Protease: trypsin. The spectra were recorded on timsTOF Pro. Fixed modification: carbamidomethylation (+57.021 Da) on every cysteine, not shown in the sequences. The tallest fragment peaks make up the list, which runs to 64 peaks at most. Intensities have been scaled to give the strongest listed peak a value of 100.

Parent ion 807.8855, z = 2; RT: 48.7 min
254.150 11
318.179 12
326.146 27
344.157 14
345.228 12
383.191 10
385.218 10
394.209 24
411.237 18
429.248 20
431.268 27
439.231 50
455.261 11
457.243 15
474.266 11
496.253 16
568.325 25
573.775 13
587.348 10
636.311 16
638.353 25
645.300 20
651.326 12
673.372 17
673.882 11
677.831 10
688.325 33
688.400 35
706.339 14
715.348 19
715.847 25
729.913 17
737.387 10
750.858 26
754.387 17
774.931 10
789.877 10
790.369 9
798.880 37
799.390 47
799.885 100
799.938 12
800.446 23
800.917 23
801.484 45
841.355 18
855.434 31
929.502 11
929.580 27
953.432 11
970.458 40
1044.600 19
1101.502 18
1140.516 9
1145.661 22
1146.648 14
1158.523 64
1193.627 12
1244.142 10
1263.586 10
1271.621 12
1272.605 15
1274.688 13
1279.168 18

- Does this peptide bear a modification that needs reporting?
  No, none to report.

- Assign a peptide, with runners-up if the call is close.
  GGAGTLGMDTGEHLGNK, probability 0.99

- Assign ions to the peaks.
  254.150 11 unknown
318.179 12 y3
326.146 27 b5-18
344.157 14 b5
345.228 12 unknown
383.191 10 unknown
385.218 10 unknown
394.209 24 unknown
411.237 18 unknown
429.248 20 a6
431.268 27 y4
439.231 50 b6-18
455.261 11 unknown
457.243 15 b6
474.266 11 unknown
496.253 16 b7-18
568.325 25 y5
573.775 13 unknown
587.348 10 unknown
636.311 16 y12^2
638.353 25 unknown
645.300 20 b8
651.326 12 unknown
673.372 17 unknown
673.882 11 unknown
677.831 10 y13-18^2
688.325 33 unknown
688.400 35 unknown
706.339 14 y14-18^2
715.348 19 y14^2
715.847 25 y14^2 M+1
729.913 17 unknown
737.387 10 unknown
750.858 26 y15^2
754.387 17 y7
774.931 10 unknown
789.877 10 unknown
790.369 9 unknown
798.880 37 precursor-18^2
799.390 47 unknown
799.885 100 unknown
799.938 12 unknown
800.446 23 unknown
800.917 23 unknown
801.484 45 unknown
841.355 18 unknown
855.434 31 y8
929.502 11 unknown
929.580 27 unknown
953.432 11 y9-17
970.458 40 y9
1044.600 19 unknown
1101.502 18 y10
1140.516 9 y11-18
1145.661 22 unknown
1146.648 14 unknown
1158.523 64 y11
1193.627 12 unknown
1244.142 10 unknown
1263.586 10 unknown
1271.621 12 y12
1272.605 15 unknown
1274.688 13 unknown
1279.168 18 unknown

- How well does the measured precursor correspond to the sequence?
  The m/z calculates to 807.8807, so the error is +6.0 ppm.